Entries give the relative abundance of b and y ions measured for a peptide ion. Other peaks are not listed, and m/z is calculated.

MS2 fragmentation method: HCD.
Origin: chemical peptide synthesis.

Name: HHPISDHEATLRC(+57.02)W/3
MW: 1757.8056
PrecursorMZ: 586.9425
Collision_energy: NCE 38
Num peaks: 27
138.07 2 b2++
205.10 6 y1
275.13 100 b2
344.16 8 b6++
365.13 11 y2
412.69 6 b7++
477.21 3 b8++
485.26 1 b4
512.73 1 b9++
521.23 10 y3
536.75 15 y8++
594.27 3 y9++
634.31 11 y4
637.78 13 y10++
687.32 13 b6
694.32 7 y11++
735.36 23 y5
742.85 20 y12++
806.40 56 y6
811.38 2 y13++
824.38 1 b7
935.44 37 y7
1072.50 17 y8
1187.53 5 y9
1274.56 18 y10
1387.64 3 y11
1484.70 1 y12

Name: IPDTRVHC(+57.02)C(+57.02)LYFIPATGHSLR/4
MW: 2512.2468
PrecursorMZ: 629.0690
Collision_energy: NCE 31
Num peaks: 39
175.12 5 y1
211.14 5 b2
256.65 6 y4++
285.16 3 y5++
288.20 2 y2
326.17 1 b3
327.16 1 b8+++
335.69 8 y6++
371.20 2 y7++
375.24 7 y3
410.23 1 b7++
418.20 1 b10+++
419.73 50 y8++
476.27 4 y9++
490.24 2 b8++
512.29 6 y4
549.81 1 y10++
569.32 19 y5
570.26 34 b9++
583.32 1 b5
611.30 1 y15+++
626.80 28 b10++
631.34 2 y11++
670.36 25 y6
696.35 1 y17+++
708.33 41 b11++
741.40 18 y7
768.38 12 y19+++
781.87 42 b12++
800.73 1 y20+++
819.45 5 b7
838.45 100 y8
886.93 1 b14++
951.54 6 y9
979.48 1 b8
1098.61 4 y10
1139.51 1 b9
1261.67 2 y11
1562.72 2 b12

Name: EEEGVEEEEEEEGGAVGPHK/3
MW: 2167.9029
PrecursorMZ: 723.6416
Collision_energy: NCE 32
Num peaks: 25
147.11 19 y1
259.09 86 b2
284.17 12 y2
381.22 22 y3
388.14 35 b3
438.25 74 y4
445.16 8 b4
537.31 29 y5
544.22 14 b5
608.35 10 y6
619.79 7 y12++
665.37 22 y7
673.27 9 b6
684.31 13 y13++
722.39 100 y8
748.83 17 y14++
802.31 7 b7
813.35 34 y15++
851.44 59 y9
891.39 15 y17++
931.35 10 b8
980.48 42 y10
1109.52 41 y11
1238.56 24 y12
1367.61 16 y13

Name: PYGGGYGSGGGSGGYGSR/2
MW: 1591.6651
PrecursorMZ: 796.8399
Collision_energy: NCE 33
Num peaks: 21
175.12 11 y1
261.12 25 b2
318.14 21 b3
319.17 8 y3
375.17 11 b4
432.19 11 b5
539.26 14 y5
595.25 7 b6
596.28 11 y6
683.31 11 y7
739.30 8 b8
740.33 12 y8
797.35 100 y9
854.38 45 y10
941.41 33 y11
998.43 94 y12
1161.49 20 y13
1218.51 17 y14
1275.53 17 y15
1332.56 94 y16
1495.62 26 y17

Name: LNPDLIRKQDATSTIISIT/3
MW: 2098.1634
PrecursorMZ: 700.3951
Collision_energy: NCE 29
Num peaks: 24
120.07 58 y1
228.13 100 b2
233.15 43 y2
320.18 9 y3
325.19 2 b3
433.27 3 y4
440.21 7 b4
553.30 13 b5
597.34 4 b10++
632.85 5 b11++
639.35 2 y12++
666.38 11 b6
683.38 5 b12++
726.89 8 b13++
777.42 96 b14++
822.48 9 b7
833.96 93 b15++
890.50 21 b16++
934.02 34 b17++
936.53 7 y17++
1078.64 5 b9
1193.66 5 b10
1264.70 3 b11
1365.75 2 b12